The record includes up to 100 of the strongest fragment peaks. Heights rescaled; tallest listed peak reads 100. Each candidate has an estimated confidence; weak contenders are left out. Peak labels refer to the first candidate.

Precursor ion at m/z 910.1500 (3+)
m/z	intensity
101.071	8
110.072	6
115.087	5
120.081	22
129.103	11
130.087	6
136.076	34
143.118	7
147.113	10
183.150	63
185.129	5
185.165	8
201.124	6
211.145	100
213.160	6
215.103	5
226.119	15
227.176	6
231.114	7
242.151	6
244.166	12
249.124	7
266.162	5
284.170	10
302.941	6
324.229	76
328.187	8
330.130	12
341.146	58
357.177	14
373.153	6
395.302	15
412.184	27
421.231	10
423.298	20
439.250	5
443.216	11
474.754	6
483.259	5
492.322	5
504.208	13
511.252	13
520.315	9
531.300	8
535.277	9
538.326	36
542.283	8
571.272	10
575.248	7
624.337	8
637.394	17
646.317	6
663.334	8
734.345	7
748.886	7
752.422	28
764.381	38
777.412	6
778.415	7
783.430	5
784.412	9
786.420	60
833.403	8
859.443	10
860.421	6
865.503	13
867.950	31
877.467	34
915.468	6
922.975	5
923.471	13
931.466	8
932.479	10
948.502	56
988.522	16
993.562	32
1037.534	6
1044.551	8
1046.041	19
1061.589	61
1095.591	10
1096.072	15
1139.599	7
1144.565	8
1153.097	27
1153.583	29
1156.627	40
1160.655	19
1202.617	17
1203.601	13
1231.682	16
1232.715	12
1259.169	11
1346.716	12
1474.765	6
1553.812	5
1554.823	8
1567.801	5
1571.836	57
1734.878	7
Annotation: 147.113: y1+; 284.170: y2+; 421.231: y3+; 535.277: y4+; 663.334: y5+; 764.381: y6+; 877.467: y7+; 948.502: y8+; 474.754: y8++; 1061.589: y9+; 531.300: y9++; 1160.655: y10+; 1231.682: y11+; 1346.716: y12+; 1474.765: y13+; 1571.836: y14+; 786.420: y14++; 1734.878: y15+; 867.950: y15++; 988.522: y17++; 1046.041: y18++; 1202.617: y21++; 1259.169: y22++; 211.145: b2+; 324.229: b3+; 423.298: b4+; 538.326: b5+; 637.394: b6+; 752.422: b7+; 865.503: b8+; 993.562: b9+; 1156.627: b10+; 1567.801: b14+; 129.103: y1-H2O+; 130.087: y1-NH3+; 266.162: y2-H2O+; 931.466: y8-NH3+; 1044.551: y9-NH3+; 1553.812: y14-H2O+; 777.412: y14-H2O++; 922.975: y16-H2O++; 923.471: y16-NH3++; 1037.534: y18-NH3++; 1144.565: y20-NH3++; 520.315: b5-H2O+; 1139.599: b10-NH3+; 183.150: a2+; 395.302: a4+; 185.129: internal LA; 185.165: internal LV-CO; 213.160: internal LV; 215.103: internal VD; 226.119: internal PQ; 227.176: internal LL; 242.151: internal LQ; 328.187: internal LVD; 330.130: internal DVD; 341.146: internal PQD; 357.177: internal DLQ; 412.184: internal PQDA; 443.216: internal DVDL; 504.208: internal YPQD; 511.252: internal PQDAV; 624.337: internal PQDAVL; 101.071: immonium Q; 110.072: immonium H; 136.076: immonium Y; 1554.823: y14-H2O+ iso1
Proposed sequence: PLLVDVDLQYPQDAVLALTQNHHK picked at isotope +1 (90%)
Mods: none | Formula: C123H195N33O37 | Share of listed intensity explained: 81% | Protein: Inter-alpha-trypsin inhibitor heavy chain H1 (ITIH1, P19827) | Precursor neutral mass: 2727.428 Da (M+1 peak)

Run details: Sample: Homo sapiens. Peptides were generated by digestion with trypsin. For these spectra the fragmentation method was HCD.